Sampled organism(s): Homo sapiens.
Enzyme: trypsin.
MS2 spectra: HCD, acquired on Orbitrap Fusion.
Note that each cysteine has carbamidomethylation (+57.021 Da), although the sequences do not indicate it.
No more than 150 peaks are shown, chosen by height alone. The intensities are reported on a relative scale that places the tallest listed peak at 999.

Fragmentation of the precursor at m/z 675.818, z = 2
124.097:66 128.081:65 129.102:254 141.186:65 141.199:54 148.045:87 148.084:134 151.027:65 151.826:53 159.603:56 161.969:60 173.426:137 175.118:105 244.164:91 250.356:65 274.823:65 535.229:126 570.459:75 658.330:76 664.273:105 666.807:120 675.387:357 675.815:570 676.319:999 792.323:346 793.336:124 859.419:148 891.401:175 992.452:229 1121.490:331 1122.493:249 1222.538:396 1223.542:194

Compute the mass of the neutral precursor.
First m/z − 1.00728, then × 2: 1349.621 Da.

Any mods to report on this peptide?
No, nothing to report.

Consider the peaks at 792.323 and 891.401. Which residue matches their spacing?
The two peaks differ by 99.078; this matches valine (V), residue mass 99.068.

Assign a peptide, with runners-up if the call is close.
KTETVQEACER 99%

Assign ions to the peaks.
675.815  parent^2
1222.538  y10
792.323  y6
1121.490  y9
1122.493  y9 isotope
992.452  y8
1223.542  y10 isotope
891.401  y7
535.229  y4
666.807  parent-H2O^2
664.273  y5
175.118  y1

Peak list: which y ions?
y1, y4, y5, y6, y7, y8, y9 and y10.

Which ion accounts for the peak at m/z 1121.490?
For m/z 1121.490, the assignment is y9: the last 9 residues (ETVQEACER), charge 1+.

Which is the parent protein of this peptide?
DNA fragmentation factor subunit alpha (DFFA, O00273), residues 281 to 291.